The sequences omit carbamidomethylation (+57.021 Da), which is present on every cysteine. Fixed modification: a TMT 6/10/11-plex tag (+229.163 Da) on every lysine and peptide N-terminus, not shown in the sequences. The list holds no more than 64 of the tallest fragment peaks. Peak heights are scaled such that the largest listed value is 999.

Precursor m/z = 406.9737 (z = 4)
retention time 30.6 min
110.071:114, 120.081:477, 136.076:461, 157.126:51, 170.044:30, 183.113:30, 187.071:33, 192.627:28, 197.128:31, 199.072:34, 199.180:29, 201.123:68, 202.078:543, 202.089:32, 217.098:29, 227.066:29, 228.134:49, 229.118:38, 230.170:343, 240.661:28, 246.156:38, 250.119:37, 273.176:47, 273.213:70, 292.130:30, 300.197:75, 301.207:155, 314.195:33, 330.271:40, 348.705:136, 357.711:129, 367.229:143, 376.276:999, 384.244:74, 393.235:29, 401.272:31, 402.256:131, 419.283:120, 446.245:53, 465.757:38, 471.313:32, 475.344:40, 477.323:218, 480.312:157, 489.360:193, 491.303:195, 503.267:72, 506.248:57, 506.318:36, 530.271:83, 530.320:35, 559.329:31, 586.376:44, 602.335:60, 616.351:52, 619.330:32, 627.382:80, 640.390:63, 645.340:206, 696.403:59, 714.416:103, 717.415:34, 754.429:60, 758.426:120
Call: HLFSFSGEDK [secure, 99%]
Mods: only the fixed ones; Calculated monoisotopic mass: 1623.8663 Da; Error: -0.3 ppm; Explained intensity: 47%; Backbone bonds with an ion: 7 of 9; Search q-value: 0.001
Peak annotations: 376.276: y1, 491.303: y2, 246.156: y2 2+, 367.229: b1, 480.312: b2, 240.661: b2 2+, 627.382: b3, 314.195: b3 2+, 714.416: b4, 357.711: b4 2+, 503.267: b7 2+, 602.335: y3-H2O, 696.403: b4-H2O, 348.705: b4-H2O 2+, 465.757: b6-H2O 2+, 187.071: int GE, 292.130: int FSG, 110.071: imm(H), 120.081: imm(F), 230.170: cleaved tag

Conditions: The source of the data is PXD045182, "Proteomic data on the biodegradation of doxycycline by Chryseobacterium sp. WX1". Sample organism: Chryseobacterium sp. P567. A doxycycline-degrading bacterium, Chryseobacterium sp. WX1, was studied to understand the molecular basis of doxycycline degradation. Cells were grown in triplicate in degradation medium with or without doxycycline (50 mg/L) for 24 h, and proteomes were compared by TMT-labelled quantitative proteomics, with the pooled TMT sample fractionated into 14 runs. Recorded for this sample: strain: WX1; material: cells; time: 24 h; medium: doxycycline degradation medium. Enzymatic digestion was performed using trypsin. Run on Orbitrap Exploris 480, fragmented with HCD.